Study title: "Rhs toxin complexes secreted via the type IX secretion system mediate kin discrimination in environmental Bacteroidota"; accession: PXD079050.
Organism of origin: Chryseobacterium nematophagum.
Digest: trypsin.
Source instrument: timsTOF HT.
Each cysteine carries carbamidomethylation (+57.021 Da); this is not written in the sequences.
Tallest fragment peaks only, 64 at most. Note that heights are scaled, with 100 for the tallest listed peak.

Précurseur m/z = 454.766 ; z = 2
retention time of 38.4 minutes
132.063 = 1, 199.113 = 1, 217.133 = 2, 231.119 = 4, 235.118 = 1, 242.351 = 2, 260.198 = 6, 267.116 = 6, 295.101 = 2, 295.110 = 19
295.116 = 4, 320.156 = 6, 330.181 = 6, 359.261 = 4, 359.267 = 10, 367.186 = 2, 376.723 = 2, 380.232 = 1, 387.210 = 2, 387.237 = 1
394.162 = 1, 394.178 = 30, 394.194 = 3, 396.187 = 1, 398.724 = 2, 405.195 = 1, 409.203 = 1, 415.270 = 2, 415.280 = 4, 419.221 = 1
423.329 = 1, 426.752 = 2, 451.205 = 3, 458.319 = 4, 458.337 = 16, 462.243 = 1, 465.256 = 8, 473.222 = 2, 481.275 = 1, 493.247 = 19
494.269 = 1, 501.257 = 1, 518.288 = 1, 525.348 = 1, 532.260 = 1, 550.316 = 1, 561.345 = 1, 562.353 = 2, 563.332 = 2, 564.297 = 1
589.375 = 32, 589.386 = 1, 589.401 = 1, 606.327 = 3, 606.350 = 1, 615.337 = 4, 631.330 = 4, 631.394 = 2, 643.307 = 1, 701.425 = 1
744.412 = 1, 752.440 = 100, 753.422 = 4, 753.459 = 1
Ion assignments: 260.20 = y2 +IK | 359.27 = y3 +V | 458.34 = y4 +V | 589.38 = y5 +M | 752.44 = y6 +Y | 376.72 = y6^2+ | 320.16 = b3 +GVY | 451.21 = b4 +M | 532.26 = b5-18 | 631.33 = b6-18 | 744.41 = b7-18 | 231.12 = int(MV) | 267.12 = int(YM-28) | 295.11 = int(YM) | 394.18 = int(VYM) | 493.25 = int(VYMV)
ID: GVYMVVIK - 99%
Mods: none; Monoisotopic mass: 907.5201 Da; Bond coverage: 5 of 7; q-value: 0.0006